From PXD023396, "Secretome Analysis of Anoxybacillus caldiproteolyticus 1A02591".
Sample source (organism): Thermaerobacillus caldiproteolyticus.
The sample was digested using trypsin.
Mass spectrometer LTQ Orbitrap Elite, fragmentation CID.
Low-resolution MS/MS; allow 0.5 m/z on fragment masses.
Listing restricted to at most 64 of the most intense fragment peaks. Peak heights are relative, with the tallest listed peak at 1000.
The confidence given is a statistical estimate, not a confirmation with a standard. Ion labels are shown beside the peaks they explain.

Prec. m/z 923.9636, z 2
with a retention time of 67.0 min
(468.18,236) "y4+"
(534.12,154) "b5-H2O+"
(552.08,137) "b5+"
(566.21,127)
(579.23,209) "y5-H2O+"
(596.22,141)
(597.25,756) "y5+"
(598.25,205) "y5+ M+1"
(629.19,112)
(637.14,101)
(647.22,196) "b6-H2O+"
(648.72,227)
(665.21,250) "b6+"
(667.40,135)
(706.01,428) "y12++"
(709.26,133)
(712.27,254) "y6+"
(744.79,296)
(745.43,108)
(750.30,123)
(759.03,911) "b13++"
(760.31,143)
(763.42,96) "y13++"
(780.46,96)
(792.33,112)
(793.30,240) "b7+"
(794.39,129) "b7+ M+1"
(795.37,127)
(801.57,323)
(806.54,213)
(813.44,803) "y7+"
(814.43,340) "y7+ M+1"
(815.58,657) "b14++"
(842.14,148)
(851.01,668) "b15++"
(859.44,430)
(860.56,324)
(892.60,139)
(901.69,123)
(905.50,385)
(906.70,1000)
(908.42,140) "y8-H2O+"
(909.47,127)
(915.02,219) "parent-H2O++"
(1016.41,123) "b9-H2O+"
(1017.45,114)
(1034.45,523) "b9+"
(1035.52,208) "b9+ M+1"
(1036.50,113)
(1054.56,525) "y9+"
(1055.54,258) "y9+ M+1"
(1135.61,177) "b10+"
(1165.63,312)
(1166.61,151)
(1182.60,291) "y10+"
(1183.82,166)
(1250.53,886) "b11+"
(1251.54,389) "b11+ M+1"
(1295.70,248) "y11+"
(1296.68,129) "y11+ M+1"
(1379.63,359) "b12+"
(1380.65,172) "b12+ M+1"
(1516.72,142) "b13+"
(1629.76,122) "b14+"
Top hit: GYTDDIQKITDEHIAK
Assignment confidence: near certain, 99%
Modified residues: none | Theoretical neutral mass: 1845.9109 Da | Error: +1.0 ppm | Cleavages seen: 12 of 15 | From protein: Ribosome-recycling factor (frr, A0A7V9Z4P4) | Position in protein: 155-170 | Species: Thermaerobacillus caldiproteolyticus | Observed mass: 1845.913 Da | Order taken from the database: G1-T3, K8-I9